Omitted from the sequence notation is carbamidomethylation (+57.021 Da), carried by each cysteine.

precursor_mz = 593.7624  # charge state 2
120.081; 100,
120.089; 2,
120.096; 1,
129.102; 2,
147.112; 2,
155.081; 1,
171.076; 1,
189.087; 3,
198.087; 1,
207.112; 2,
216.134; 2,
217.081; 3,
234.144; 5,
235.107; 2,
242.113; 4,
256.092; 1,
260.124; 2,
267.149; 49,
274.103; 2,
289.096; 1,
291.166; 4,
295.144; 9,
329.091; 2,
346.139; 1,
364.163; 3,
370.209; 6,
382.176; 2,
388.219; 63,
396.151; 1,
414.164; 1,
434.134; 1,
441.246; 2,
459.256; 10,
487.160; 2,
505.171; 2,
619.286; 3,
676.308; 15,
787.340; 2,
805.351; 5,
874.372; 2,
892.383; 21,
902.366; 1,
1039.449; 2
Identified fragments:
120.08 → F immonium
388.22 → y4
267.15 → a2
892.38 → y9
676.31 → y7
459.26 → y5
295.14 → b2
370.21 → y4-H2O
805.35 → y8
234.14 → y2
291.17 → y3
242.11 → int PGS
189.09 → int SE-CO
217.08 → int SE
619.29 → y6
364.16 → b3-H2O
207.11 → int FS-CO
235.11 → int FS
441.25 → y5-H2O
1039.45 → y10
216.13 → y2-H2O
274.10 → int SEG
129.10 → y1-H2O
382.18 → b3
874.37 → y9-H2O
787.34 → y8-H2O
147.11 → y1
289.10 → int GCA
256.09 → int SEG-H2O
434.13 → int SEGC
155.08 → int PG
Sequence: FFSEGCAPGSK
Confidence: 0.99
Formula: C52H75N13O17S; Error: -1.9 ppm; Matched intensity: 95%; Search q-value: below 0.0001; From protein: Serotransferrin (TF, P02787); Position in protein: 498-508; Species: Homo sapiens; Specificity: one end was not made by the enzyme; Residues whose order the peaks leave open: none

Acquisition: Species of origin: Homo sapiens. The study asks how leader and follower cell subpopulations, isolated from a collectively invading cancer cell population by image-guided selection (SaGA), communicate during cooperative invasion. Conditioned media from the two subpopulations were compared by label-free proteomics to define differences in their secreted proteins. Recorded for this sample: material: conditioned medium; strain: follower subpopulation. The peptides result from digestion with trypsin. Instrument: Thermo Orbitrap Fusion Lumos Tribrid, HCD.